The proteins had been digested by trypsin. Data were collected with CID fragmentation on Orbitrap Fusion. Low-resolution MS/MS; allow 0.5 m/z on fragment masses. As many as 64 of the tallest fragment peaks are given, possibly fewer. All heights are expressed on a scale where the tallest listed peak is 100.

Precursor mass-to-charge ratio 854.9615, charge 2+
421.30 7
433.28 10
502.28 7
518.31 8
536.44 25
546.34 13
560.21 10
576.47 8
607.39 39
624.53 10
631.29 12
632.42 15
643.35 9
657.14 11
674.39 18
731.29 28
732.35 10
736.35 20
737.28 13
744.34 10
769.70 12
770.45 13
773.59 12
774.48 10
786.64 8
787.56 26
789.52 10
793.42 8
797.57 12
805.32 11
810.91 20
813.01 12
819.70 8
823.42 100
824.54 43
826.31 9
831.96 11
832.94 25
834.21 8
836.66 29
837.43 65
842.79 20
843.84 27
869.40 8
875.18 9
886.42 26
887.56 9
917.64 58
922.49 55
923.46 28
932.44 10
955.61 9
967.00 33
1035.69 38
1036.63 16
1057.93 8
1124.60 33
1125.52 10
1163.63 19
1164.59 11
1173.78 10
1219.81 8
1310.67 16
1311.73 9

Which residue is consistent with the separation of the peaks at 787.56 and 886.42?
They sit 98.86 apart, and that matches valine (V) (residue mass 99.07).

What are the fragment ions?
421.30 is y3; 536.44 is y4; 546.34 is b5; 607.39 is y5; 674.39 is b6; 736.35 is y6; 770.45 is b7-NH3; 787.56 is b7; 823.42 is y7; 824.54 is y7 isotope; 886.42 is b8; 887.56 is b8 isotope; 922.49 is y8; 923.46 is y8 isotope; 955.61 is b9-H2O; 1035.69 is y9; 1036.63 is y9 isotope; 1163.63 is y10; 1164.59 is y10 isotope; 1173.78 is b11; 1310.67 is y11; 1311.73 is y11 isotope

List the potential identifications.
  IGDLFQLVSEADFVR | 99%

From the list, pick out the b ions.
b5, b6, b7, b8 and b11.

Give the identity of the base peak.
m/z: 823.42 | Ion: y7 | Description: the last 7 residues (SEADFVR), charge 1+

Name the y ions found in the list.
y3, y4, y5, y6, y7, y8, y9, y10 and y11.